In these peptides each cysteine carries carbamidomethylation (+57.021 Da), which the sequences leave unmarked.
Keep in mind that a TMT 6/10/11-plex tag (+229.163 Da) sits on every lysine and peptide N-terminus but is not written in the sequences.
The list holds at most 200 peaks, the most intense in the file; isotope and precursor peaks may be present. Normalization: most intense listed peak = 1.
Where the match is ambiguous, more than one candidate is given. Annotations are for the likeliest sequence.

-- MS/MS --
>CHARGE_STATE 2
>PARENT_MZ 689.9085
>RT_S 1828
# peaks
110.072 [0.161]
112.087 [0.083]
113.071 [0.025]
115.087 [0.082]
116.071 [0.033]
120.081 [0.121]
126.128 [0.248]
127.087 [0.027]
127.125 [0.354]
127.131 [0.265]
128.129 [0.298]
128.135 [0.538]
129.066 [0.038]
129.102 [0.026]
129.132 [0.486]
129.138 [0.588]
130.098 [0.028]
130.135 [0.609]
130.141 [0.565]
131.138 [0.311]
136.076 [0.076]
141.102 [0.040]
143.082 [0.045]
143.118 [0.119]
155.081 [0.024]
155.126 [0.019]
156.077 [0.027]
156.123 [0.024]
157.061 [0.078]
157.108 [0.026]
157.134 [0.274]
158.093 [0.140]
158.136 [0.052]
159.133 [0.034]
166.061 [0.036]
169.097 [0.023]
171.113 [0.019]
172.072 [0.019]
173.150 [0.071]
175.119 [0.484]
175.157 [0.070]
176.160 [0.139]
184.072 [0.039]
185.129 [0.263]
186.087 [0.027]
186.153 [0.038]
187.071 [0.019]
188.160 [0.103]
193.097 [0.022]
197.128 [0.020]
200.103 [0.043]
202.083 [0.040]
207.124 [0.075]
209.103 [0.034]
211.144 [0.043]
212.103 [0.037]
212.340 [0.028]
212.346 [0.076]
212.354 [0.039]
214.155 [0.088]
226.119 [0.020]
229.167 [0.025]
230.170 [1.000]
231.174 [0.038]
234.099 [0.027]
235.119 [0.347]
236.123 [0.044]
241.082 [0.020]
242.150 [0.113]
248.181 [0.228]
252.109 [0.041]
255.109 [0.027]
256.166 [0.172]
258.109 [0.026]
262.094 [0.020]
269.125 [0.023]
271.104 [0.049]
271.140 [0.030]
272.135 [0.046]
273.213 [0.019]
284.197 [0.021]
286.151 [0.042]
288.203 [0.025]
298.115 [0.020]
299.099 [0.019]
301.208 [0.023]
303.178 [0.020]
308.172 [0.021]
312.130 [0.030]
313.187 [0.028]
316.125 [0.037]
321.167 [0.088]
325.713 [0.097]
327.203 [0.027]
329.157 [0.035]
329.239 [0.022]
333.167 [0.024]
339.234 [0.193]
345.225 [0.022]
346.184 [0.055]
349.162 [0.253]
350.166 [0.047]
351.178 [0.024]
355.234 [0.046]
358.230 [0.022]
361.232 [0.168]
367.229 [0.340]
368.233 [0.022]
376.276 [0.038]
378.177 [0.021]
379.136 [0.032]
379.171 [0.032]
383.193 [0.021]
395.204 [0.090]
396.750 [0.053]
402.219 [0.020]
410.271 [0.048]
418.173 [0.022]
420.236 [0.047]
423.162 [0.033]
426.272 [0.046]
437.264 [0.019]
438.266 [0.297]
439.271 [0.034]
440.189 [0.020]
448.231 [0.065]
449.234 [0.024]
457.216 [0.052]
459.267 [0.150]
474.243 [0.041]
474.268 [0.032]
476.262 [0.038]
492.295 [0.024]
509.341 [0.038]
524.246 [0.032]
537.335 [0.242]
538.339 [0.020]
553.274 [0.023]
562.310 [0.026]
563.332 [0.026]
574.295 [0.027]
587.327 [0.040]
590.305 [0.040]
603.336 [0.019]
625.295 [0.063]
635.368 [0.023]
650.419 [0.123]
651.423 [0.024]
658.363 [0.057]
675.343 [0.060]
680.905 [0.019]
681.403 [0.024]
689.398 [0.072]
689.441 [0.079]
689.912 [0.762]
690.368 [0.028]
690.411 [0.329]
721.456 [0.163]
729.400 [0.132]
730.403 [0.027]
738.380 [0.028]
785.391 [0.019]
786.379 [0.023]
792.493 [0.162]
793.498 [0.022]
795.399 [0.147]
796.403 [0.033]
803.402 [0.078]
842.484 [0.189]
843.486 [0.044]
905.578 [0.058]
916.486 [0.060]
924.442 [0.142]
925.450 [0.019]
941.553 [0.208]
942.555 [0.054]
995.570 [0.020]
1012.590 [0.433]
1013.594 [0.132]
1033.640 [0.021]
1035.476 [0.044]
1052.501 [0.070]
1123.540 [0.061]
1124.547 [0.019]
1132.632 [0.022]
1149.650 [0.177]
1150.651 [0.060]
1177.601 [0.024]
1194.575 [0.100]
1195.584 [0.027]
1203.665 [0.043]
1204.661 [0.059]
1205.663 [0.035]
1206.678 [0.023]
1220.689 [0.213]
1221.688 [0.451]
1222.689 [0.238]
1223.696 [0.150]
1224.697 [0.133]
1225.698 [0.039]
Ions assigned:
ion	m/z
imm H	110.072
imm R-17	112.087
reporter	126.128
reporter	127.125
reporter	127.131
reporter	128.129
reporter	128.135
reporter	129.132
reporter	129.138
reporter	130.135
reporter	130.141
reporter	131.138
y1-18	157.108
y1-17	158.093
y1	175.119
intact tag	230.170
intact tag 13C	231.174
internal-LAA	256.166
y2-17	272.135
internal-AVL	284.197
internal-ALQ	313.187
y3-17	329.157
a1	339.234
y3	346.184
internal-AVLA	355.234
b5^2	361.232
b1	367.229
b1 13C	368.233
b6^2	396.750
a2	410.271
b2	438.266
b2 13C	439.271
y4-17	457.216
y4	474.243
a3	509.341
b3	537.335
b3 13C	538.339
y5	587.327
b4	650.419
b4 13C	651.423
y6	658.363
parent-18^2	680.905
parent-17^2	681.403
parent^2	689.912
parent^2 13C	690.411
b5	721.456
y7	729.400
y7 13C	730.403
b6	792.493
b6 13C	793.498
y8	842.484
y8 13C	843.486
b7	905.578
y9	941.553
y9 13C	942.555
y10-17	995.570
y10	1012.590
y10 13C	1013.594
b8	1033.640
Ranking: {"HAVLAALQGNR": "99%"}
Molecular formula: C57[13C]4H104N19[15N]O16; Backbone bonds with an ion: 9 of 10; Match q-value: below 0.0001; Residues whose order the peaks leave open: G9-N10

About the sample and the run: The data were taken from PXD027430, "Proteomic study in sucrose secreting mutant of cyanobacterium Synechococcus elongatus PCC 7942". Origin (species): Synechococcus elongatus PCC 7942 = FACHB-805. Experimental condition: strain: PCC 7942. Digest: trypsin. The instrument used was Q Exactive HF.